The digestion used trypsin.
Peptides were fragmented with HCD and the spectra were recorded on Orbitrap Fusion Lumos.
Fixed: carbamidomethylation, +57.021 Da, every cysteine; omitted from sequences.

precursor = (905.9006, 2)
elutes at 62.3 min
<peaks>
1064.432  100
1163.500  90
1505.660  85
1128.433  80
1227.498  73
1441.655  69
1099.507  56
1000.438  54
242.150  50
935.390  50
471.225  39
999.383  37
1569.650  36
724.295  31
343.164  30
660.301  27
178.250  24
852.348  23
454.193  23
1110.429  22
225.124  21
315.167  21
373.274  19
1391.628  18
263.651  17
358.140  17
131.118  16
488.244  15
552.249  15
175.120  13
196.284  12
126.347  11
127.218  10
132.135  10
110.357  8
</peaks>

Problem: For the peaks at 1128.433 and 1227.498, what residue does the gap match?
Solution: Peak-to-peak difference 99.065; matches valine (V), residue mass 99.068.

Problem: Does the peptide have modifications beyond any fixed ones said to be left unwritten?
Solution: Yes. The peptide carries the following: oxidation on M9 and oxidation on M14.

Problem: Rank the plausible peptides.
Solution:
1. IQGGDIVEM[Oxidation]QGDEM[Oxidation]TR, 0.99

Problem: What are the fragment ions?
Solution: 175.120: y1, 552.249: y4, 724.295: y6, 852.348: y7, 999.383: y8, 1128.433: y9, 1227.498: y10, 1569.650: y14, 242.150: b2, 471.225: b5, 488.244: y4-CH4SO, 935.390: y8-CH4SO, 1064.432: y9-CH4SO, 1110.429: y9-H2O, 1163.500: y10-CH4SO, 1505.660: y14-CH4SO, 225.124: b2-NH3, 454.193: b5-NH3, 343.164: int GGDI